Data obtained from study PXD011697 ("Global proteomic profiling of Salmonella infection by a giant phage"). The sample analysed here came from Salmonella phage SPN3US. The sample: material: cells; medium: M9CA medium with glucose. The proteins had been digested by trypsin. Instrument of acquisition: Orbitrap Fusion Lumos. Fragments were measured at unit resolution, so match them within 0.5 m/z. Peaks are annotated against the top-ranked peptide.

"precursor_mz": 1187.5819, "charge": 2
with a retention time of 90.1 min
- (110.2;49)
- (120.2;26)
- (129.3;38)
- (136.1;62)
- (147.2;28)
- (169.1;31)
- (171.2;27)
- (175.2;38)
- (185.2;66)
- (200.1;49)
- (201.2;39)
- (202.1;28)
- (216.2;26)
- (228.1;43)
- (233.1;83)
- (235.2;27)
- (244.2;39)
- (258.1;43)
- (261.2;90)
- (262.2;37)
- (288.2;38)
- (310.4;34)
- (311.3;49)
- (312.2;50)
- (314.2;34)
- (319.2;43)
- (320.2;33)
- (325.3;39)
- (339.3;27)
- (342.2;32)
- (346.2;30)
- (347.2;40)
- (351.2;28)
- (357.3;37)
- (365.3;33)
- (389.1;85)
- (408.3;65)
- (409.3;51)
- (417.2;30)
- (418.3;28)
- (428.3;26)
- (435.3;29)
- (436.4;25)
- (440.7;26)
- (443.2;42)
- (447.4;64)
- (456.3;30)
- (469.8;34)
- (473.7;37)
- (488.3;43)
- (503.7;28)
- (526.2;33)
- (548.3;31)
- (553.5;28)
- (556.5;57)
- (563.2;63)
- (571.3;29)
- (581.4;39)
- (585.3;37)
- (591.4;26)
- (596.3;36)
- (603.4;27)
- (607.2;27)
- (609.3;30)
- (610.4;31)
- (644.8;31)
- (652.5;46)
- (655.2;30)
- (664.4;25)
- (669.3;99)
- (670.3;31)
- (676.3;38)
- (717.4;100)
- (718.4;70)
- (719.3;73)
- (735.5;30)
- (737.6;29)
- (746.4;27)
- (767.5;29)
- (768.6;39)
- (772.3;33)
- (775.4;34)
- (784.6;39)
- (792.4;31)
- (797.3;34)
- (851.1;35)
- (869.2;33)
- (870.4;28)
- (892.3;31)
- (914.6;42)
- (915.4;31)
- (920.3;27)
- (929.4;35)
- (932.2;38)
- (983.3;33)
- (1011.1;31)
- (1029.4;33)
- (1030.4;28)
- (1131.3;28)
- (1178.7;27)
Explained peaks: {"175.2": "y1 +R", "669.3": "y5", "768.6": "y6 +V", "983.3": "y8 +SQ", "784.6": "y13++", "235.2": "b2 +AY", "563.2": "b5 +EQA", "676.3": "b6 +I", "1178.7": "precursor-H2O++", "120.2": "imm(F)", "136.1": "imm(Y)", "670.3": "y5 iso1"}
Sequence: AYEQAIMPVQM[+15.9949]ISQVPYFSR
P(correct): 85%
Next best: AYEQAIM[+15.9949]PVQMISQVPYFSR [15%]
Monoisotopic mass: 2373.1497 Da; Bond coverage: 8 of 19; Precursor neutral mass: 2373.149 Da